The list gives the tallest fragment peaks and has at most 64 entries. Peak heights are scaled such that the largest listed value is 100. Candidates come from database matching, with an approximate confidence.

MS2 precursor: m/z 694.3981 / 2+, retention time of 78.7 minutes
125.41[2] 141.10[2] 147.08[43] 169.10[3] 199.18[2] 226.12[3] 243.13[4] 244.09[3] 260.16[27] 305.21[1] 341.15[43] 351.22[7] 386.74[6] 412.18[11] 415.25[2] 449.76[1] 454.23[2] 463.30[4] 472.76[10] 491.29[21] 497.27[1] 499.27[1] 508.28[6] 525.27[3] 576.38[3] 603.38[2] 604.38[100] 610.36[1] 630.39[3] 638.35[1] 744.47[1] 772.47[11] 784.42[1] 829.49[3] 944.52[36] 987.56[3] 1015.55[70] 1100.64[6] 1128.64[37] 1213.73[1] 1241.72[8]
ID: [TMTpro]-WLPAGDALLQ (prob. 99%)
Molecular formula: C59[13C]7H103N13[15N]2O17
Monoisotopic mass: 1386.7832 Da
Precursor error: -1.1 ppm
From protein: Elongation factor 2 (Eef2, P58252)
Species: Mus musculus
Measured neutral mass: 1386.782 Da
Termini: one end was not made by the enzyme
Order not fixed by the main ion series: P3-A4
Peaks accounted for: 141.10 -> PA-CO internal, 147.08 -> y1, 169.10 -> PA internal, 226.12 -> PAG internal, 243.13 -> y2-NH3, 244.09 -> AGD internal, 260.16 -> y2, 305.21 -> tag ion, 341.15 -> PAGD internal, 412.18 -> PAGDA internal, 463.30 -> a1, 491.29 -> b1, 525.27 -> PAGDAL internal, 576.38 -> a2, 604.38 -> b2, 744.47 -> a4, 772.47 -> b4, 784.42 -> y8, 829.49 -> b5, 944.52 -> b6, 987.56 -> a7, 1015.55 -> b7, 1100.64 -> a8, 1128.64 -> b8, 1213.73 -> a9, 1241.72 -> b9

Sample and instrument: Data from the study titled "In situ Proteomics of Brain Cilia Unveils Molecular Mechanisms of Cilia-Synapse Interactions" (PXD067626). Biological source: Mus musculus. Recorded for this sample: extract: streptavidin-enriched biotinylated proteins; fraction: fraction 8. Digestion of the proteins employed trypsin. The spectra were recorded with HCD fragmentation.